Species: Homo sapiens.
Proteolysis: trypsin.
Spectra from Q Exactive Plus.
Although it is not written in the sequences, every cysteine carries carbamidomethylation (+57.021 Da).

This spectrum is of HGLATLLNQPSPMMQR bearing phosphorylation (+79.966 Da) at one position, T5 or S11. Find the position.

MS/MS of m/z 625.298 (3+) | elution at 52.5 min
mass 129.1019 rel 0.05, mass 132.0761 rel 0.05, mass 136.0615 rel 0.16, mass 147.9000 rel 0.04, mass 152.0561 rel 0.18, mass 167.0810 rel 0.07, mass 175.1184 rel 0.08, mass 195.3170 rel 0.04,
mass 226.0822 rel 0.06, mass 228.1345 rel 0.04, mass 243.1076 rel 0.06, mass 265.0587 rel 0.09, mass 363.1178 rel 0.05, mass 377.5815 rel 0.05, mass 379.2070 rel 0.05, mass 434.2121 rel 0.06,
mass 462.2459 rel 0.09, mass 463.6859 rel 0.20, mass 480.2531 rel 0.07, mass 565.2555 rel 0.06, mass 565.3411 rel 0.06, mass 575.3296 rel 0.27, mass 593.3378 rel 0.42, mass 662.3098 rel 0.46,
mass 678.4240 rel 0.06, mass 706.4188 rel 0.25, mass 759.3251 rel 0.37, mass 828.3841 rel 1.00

The modification is on S11: HGLATLLNQPS[Phospho]PMMQR. A fit to y7++ at 463.6859, b6 at 593.3378 and b7 at 706.4188 is obtained with S11 and not with T5.

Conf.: confident
Matched peaks: 175.1184 (y1), 434.2121 (y3), 565.2555 (y4), 662.3098 (y5), 463.6859 (y7++), 379.2070 (b4), 480.2531 (b5), 593.3378 (b6), 706.4188 (b7), 828.3841 (y7-H3PO4), 462.2459 (b5-H2O), 575.3296 (b6-H2O), 565.3411 (a6), 678.4240 (a7), 228.1345 (int(LN)), 243.1076 (int(NQ)), 265.0587 (int(PS[Phospho]))